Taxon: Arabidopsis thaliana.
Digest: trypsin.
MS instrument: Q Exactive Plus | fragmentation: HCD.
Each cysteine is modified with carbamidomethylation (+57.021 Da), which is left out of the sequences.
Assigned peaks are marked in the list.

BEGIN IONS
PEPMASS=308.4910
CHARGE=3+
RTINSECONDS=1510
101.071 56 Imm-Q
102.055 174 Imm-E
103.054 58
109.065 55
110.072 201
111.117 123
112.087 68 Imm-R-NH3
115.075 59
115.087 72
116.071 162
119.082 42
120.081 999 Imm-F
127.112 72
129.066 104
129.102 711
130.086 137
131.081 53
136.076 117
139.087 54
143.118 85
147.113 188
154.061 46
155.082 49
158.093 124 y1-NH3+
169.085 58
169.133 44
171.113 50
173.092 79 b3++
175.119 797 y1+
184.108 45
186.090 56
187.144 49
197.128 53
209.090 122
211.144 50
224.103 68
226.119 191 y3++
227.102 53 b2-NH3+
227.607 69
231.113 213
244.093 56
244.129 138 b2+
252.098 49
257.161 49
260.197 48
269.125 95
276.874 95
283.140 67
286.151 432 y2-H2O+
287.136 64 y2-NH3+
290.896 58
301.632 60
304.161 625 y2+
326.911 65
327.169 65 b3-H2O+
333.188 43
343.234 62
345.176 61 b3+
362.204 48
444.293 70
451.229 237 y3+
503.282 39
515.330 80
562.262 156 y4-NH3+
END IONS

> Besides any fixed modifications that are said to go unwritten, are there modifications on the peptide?
None to report.

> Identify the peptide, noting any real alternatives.
DKTQFER, probability 90%